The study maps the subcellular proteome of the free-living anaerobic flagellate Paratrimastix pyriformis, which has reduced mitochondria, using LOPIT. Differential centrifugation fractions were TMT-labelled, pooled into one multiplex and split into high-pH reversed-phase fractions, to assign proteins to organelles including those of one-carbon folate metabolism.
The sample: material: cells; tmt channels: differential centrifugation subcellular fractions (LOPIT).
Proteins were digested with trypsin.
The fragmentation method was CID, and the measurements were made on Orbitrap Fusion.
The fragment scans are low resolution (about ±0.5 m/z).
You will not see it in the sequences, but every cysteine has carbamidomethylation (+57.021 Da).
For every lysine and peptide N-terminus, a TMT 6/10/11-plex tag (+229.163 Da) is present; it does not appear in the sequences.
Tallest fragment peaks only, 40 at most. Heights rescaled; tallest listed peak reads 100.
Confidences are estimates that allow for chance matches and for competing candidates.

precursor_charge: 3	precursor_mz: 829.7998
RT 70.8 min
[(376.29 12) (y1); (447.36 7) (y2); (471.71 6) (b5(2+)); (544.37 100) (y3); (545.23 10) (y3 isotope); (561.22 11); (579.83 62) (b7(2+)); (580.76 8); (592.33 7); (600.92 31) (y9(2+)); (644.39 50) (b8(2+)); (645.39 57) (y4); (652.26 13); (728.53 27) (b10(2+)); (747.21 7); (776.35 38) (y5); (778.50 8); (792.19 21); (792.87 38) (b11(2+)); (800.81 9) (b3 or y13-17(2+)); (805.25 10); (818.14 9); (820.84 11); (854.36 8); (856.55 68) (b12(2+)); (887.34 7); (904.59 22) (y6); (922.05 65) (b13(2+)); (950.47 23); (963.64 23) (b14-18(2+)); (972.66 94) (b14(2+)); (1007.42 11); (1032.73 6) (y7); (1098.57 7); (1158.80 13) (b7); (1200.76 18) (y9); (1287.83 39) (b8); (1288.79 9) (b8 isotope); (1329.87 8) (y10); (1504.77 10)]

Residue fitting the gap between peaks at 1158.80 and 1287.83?
Between the peaks lies a gap of 129.03, matching glutamate (E), for which the residue mass is 129.04.

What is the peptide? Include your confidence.
KVNAATDEPAQQMTPAK [very strong]

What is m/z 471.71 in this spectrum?
m/z 471.71: b5(2+), the first 5 residues (KVNAA), charge 2+.

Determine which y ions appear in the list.
y1, y2, y3, y4, y5, y6, y7, y9 and y10.

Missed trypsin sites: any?
The sequence shows 1: after K1.

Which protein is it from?
Trimethylguanosine synthase (PAPYR_1512, A0ABQ8UU17), residues 582 to 598.